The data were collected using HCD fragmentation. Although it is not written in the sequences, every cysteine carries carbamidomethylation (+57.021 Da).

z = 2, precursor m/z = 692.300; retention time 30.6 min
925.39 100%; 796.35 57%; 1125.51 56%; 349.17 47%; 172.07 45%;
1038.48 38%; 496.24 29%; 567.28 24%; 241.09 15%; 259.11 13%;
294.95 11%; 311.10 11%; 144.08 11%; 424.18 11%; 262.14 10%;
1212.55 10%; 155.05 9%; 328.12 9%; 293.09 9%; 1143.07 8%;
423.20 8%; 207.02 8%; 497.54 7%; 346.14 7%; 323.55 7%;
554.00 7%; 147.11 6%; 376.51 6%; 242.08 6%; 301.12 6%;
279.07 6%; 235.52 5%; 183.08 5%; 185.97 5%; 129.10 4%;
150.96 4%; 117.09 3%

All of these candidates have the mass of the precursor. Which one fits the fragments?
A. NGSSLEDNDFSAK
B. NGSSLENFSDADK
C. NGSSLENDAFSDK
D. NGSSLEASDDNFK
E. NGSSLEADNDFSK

C. Matches (b and y ions) = 10 for A, 10 for B, 13 for C, 9 for D and 10 for E.

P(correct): 90%
Fragment annotation: 925.39 -> y8, 796.35 -> y7, 1125.51 -> y10, 349.17 -> y3, 172.07 -> b2, 1038.48 -> y9, 496.24 -> y4, 567.28 -> y5, 241.09 -> b3-H2O, 259.11 -> b3, 144.08 -> a2, 262.14 -> y2, 1212.55 -> y11, 155.05 -> b2-NH3, 328.12 -> b4-H2O, 346.14 -> b4, 147.11 -> y1, 242.08 -> b3-NH3, 301.12 -> int. NDA, 129.10 -> y1-H2O